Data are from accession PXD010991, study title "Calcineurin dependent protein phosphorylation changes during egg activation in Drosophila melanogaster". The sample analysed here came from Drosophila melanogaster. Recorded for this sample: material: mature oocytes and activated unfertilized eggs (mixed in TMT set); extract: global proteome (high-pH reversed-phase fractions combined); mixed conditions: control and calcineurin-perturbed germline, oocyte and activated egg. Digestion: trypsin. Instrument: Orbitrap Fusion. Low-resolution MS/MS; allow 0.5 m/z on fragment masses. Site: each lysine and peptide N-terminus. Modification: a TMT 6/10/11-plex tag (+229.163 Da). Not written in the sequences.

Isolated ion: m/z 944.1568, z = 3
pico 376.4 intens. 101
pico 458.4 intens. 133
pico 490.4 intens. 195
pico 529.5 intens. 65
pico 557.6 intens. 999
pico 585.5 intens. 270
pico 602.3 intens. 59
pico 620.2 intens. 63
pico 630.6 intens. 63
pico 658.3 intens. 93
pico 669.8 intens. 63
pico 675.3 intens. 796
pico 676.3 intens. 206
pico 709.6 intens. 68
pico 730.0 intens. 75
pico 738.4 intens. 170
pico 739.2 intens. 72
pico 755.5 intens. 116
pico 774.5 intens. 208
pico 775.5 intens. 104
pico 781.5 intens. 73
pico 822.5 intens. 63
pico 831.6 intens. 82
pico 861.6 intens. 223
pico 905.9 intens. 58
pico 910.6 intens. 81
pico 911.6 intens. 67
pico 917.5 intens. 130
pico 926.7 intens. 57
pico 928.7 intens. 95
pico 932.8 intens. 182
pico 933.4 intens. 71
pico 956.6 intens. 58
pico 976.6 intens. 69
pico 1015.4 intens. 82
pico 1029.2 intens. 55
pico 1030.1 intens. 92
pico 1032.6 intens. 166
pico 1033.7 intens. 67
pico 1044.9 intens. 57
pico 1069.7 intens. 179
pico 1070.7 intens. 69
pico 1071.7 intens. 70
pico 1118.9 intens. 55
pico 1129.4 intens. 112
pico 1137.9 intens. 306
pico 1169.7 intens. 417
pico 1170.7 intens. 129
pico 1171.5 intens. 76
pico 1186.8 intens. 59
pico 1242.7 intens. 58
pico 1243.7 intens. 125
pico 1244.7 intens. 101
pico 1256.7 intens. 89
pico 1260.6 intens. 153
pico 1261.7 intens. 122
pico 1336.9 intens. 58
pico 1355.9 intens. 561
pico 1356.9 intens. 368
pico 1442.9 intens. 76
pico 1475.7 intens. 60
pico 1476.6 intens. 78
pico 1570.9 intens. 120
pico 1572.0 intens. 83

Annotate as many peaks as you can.
376.4 y1; 458.4 b2; 490.4 y2; 529.5 a3; 557.6 b3; 585.5 b10^2; 602.3 y10^2; 675.3 y4; 676.3 y4 iso1; 738.4 y13^2; 755.5 b5; 774.5 y5; 775.5 y5 iso1; 822.5 y15-H2O^2; 831.6 y15^2; 861.6 y6; 928.7 b18^2; 956.6 b8; 976.6 b19-H2O^2; 1029.2 b20^2; 1032.6 y8; 1033.7 y8 iso1; 1069.7 b21-H2O^2; 1137.9 y22^2; 1169.7 b10; 1170.7 b10 iso1; 1186.8 y10-NH3; 1242.7 y11-H2O; 1243.7 y11-NH3; 1244.7 y11-NH3 iso1; 1256.7 b11; 1260.6 y11; 1261.7 y11 iso1; 1355.9 b12; 1356.9 b12 iso1; 1442.9 b13; 1475.7 y13; 1570.9 b14; 1572.0 b14 iso1

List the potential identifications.
1. NNVPTGGSNVSVSQGGNGNSVGQNK | 0.99

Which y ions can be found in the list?
y1, y2, y4, y5, y6, y8, y10, y11, y13, y15 and y22.

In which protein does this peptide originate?
Ataxin-2 homolog (Atx2, Q8SWR8), residues 419 to 443.

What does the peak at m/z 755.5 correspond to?
At m/z 755.5 the ion is b5, which denotes the first 5 residues (NNVPT), charge 1+.

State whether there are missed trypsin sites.
None.